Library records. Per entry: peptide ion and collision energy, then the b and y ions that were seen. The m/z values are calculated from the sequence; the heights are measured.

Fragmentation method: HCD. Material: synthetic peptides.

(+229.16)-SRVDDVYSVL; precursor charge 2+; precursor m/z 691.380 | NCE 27
BEGIN PEAKS
mz 132.10; rel 3; ion y1
mz 231.17; rel 11; ion y2
mz 318.20; rel 2; ion y3
mz 401.72; rel 30; ion b5^2+
mz 451.25; rel 7; ion b6^2+
mz 473.30; rel 1; ion b2
mz 532.78; rel 17; ion b7^2+
mz 533.28; rel 9; ion y9^2+
mz 572.37; rel 2; ion b3
mz 576.30; rel 52; ion b8^2+
mz 580.33; rel 1; ion y5
mz 625.83; rel 100; ion b9^2+
mz 687.40; rel 6; ion b4
mz 802.43; rel 5; ion b5
mz 901.49; rel 4; ion b6
mz 1064.56; rel 8; ion b7
mz 1065.56; rel 4; ion y9
mz 1151.59; rel 7; ion b8
mz 1250.66; rel 3; ion b9
END PEAKS

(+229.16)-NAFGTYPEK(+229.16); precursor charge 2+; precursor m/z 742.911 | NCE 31
BEGIN PEAKS
mz 344.21; rel 33; ion b1
mz 376.28; rel 39; ion y1
mz 415.25; rel 39; ion b2
mz 505.32; rel 2; ion y2
mz 562.32; rel 35; ion b3
mz 602.37; rel 100; ion y3
mz 619.34; rel 15; ion b4
mz 720.39; rel 39; ion b5
mz 765.43; rel 30; ion y4
mz 866.48; rel 10; ion y5
mz 883.45; rel 49; ion b6
mz 923.50; rel 44; ion y6
mz 1070.57; rel 31; ion y7
mz 1109.55; rel 17; ion b8
mz 1141.61; rel 19; ion y8
END PEAKS

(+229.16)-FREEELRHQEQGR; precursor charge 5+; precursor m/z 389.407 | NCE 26
BEGIN PEAKS
mz 175.12; rel 39; ion y1
mz 232.14; rel 100; ion y2
mz 267.17; rel 26; ion b2^2+
mz 331.69; rel 20; ion b3^2+
mz 341.85; rel 5; ion y8^3+
mz 360.20; rel 52; ion y3
mz 377.24; rel 11; ion b1
mz 377.68; rel 2; ion y6^2+
mz 396.22; rel 59; ion b4^2+
mz 397.22; rel 96; ion b7^3+
END PEAKS

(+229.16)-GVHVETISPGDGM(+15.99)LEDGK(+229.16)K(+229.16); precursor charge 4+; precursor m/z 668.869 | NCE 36
BEGIN PEAKS
mz 262.16; rel 79; ion b3^2+
mz 287.19; rel 2; ion b1
mz 311.70; rel 32; ion b4^2+
mz 367.27; rel 2; ion y2^2+
mz 376.22; rel 100; ion b5^2+
mz 376.28; rel 23; ion y1
mz 386.26; rel 33; ion b2
mz 395.78; rel 55; ion y3^2+
mz 426.74; rel 92; ion b6^2+
mz 453.29; rel 15; ion y4^2+
mz 483.28; rel 8; ion b7^2+
mz 523.32; rel 97; ion b3
mz 526.80; rel 20; ion b8^2+
mz 540.96; rel 50; ion y11^3+
mz 569.97; rel 8; ion y12^3+
mz 574.36; rel 26; ion y6^2+
mz 622.39; rel 27; ion b4
mz 641.35; rel 3; ion y14^3+
mz 647.88; rel 5; ion y7^2+
mz 676.39; rel 27; ion y8^2+
mz 733.90; rel 11; ion y9^2+
mz 751.43; rel 24; ion b5
mz 762.41; rel 27; ion y10^2+
mz 790.56; rel 23; ion y3
mz 810.94; rel 85; ion y11^2+
mz 852.48; rel 23; ion b6
mz 854.45; rel 47; ion y12^2+
mz 905.58; rel 6; ion y4
mz 911.00; rel 5; ion y13^2+
mz 961.52; rel 5; ion y14^2+
mz 965.56; rel 12; ion b7
mz 1026.04; rel 3; ion y15^2+
mz 1052.59; rel 12; ion b8
mz 1147.71; rel 5; ion y6
END PEAKS

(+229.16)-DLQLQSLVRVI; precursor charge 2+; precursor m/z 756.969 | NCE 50
BEGIN PEAKS
mz 132.10; rel 2; ion y1
mz 231.17; rel 6; ion y2
mz 345.20; rel 100; ion b1
mz 387.27; rel 8; ion y3
mz 458.28; rel 43; ion b2
mz 486.34; rel 5; ion y4
mz 586.34; rel 96; ion b3
mz 599.42; rel 3; ion y5
mz 686.46; rel 3; ion y6
mz 699.42; rel 28; ion b4
mz 814.51; rel 4; ion y7
mz 827.48; rel 16; ion b5
mz 914.51; rel 9; ion b6
mz 927.60; rel 2; ion y8
mz 1055.66; rel 5; ion y9
mz 1168.74; rel 5; ion y10
END PEAKS

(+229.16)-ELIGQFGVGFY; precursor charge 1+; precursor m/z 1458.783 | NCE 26
BEGIN PEAKS
mz 359.21; rel 8; ion b1
mz 472.30; rel 16; ion b2
mz 585.38; rel 39; ion b3
mz 642.40; rel 15; ion b4
mz 689.33; rel 3; ion y6
mz 770.46; rel 54; ion b5
mz 817.39; rel 1; ion y7
mz 874.41; rel 3; ion y8
mz 917.53; rel 54; ion b6
mz 974.55; rel 41; ion b7
mz 987.49; rel 4; ion y9
mz 1073.62; rel 100; ion b8
mz 1100.58; rel 5; ion y10
mz 1130.64; rel 35; ion b9
mz 1277.71; rel 55; ion b10
END PEAKS

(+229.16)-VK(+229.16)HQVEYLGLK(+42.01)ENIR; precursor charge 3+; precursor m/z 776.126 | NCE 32
BEGIN PEAKS
mz 175.12; rel 23; ion y1
mz 288.20; rel 3; ion y2
mz 329.24; rel 12; ion b1
mz 343.75; rel 11; ion b2^2+
mz 402.25; rel 12; ion y3
mz 412.28; rel 29; ion b3^2+
mz 476.31; rel 100; ion b4^2+
mz 525.84; rel 46; ion b5^2+
mz 531.29; rel 9; ion y4
mz 590.37; rel 87; ion b6^2+
mz 671.90; rel 55; ion b7^2+
mz 686.50; rel 5; ion b2
mz 701.39; rel 10; ion y5
mz 728.44; rel 35; ion b8^2+
mz 756.95; rel 35; ion b9^2+
mz 813.49; rel 15; ion b10^2+
mz 814.48; rel 11; ion y6
mz 823.56; rel 7; ion b3
mz 871.50; rel 54; ion y7
mz 898.55; rel 4; ion b11^2+
mz 984.58; rel 27; ion y8
mz 999.57; rel 17; ion y14^2+
mz 1020.09; rel 8; ion b13^2+
mz 1076.63; rel 13; ion b14^2+
mz 1147.65; rel 29; ion y9
mz 1276.69; rel 25; ion y10
mz 1375.76; rel 17; ion y11
mz 1503.82; rel 7; ion y12
mz 1640.88; rel 4; ion y13
END PEAKS

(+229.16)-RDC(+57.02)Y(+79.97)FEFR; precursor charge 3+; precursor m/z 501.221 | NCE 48
BEGIN PEAKS
mz 175.12; rel 88; ion y1
mz 193.64; rel 23; ion b1^2+
mz 251.15; rel 45; ion b2^2+
mz 322.19; rel 100; ion y2
mz 331.17; rel 51; ion b3^2+
mz 386.27; rel 6; ion b1
mz 451.23; rel 27; ion y3
mz 452.68; rel 31; ion b4^2+
mz 501.30; rel 24; ion b2
mz 526.22; rel 3; ion b5^2+
mz 590.74; rel 2; ion b6^2+
mz 598.30; rel 33; ion y4
mz 661.33; rel 4; ion b3
mz 841.33; rel 5; ion y5
mz 1001.36; rel 3; ion y6
END PEAKS

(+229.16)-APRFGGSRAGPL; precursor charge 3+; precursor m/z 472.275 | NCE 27
BEGIN PEAKS
mz 132.10; rel 2; ion y1
mz 229.15; rel 100; ion y2
mz 277.68; rel 100; ion b3^2+
mz 286.18; rel 20; ion y3
mz 301.21; rel 56; ion b1
mz 351.22; rel 7; ion b4^2+
mz 357.21; rel 10; ion y4
mz 357.70; rel 5; ion y8^2+
mz 379.73; rel 2; ion b5^2+
mz 408.24; rel 5; ion b6^2+
mz 431.23; rel 12; ion y9^2+
mz 451.76; rel 10; ion b7^2+
mz 529.81; rel 2; ion b8^2+
mz 557.81; rel 32; ion y11^2+
mz 593.84; rel 10; ion b10^2+
mz 600.35; rel 7; ion y6
mz 657.37; rel 22; ion y7
mz 714.39; rel 39; ion y8
mz 861.46; rel 29; ion y9
END PEAKS

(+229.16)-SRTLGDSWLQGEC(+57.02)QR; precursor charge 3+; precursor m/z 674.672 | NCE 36
BEGIN PEAKS
mz 175.12; rel 33; ion y1
mz 232.11; rel 1; ion y3^2+
mz 237.16; rel 3; ion b2^2+
mz 287.68; rel 4; ion b3^2+
mz 303.18; rel 5; ion y2
mz 317.20; rel 2; ion b1
mz 372.73; rel 2; ion b5^2+
mz 430.25; rel 100; ion b6^2+
mz 463.21; rel 16; ion y3
mz 473.76; rel 20; ion b7^2+
mz 566.80; rel 35; ion b8^2+
mz 592.25; rel 9; ion y4
mz 623.34; rel 24; ion b9^2+
mz 649.27; rel 53; ion y5
mz 687.37; rel 22; ion b10^2+
mz 715.88; rel 9; ion b11^2+
mz 744.46; rel 2; ion b5
mz 777.33; rel 50; ion y6
mz 780.40; rel 17; ion b12^2+
mz 859.48; rel 18; ion b6
mz 890.41; rel 35; ion y7
mz 924.45; rel 15; ion b14^2+
mz 946.52; rel 12; ion b7
mz 1076.49; rel 7; ion y8
mz 1132.59; rel 13; ion b8
mz 1163.53; rel 38; ion y9
mz 1245.68; rel 4; ion b9
END PEAKS

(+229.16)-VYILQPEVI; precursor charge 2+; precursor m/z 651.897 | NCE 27
BEGIN PEAKS
mz 132.10; rel 2; ion y1
mz 231.17; rel 11; ion y2
mz 457.27; rel 32; ion y4
mz 492.30; rel 3; ion b2
mz 605.39; rel 22; ion b3
mz 718.47; rel 22; ion b4
mz 846.53; rel 100; ion b5
mz 1072.62; rel 16; ion b7
END PEAKS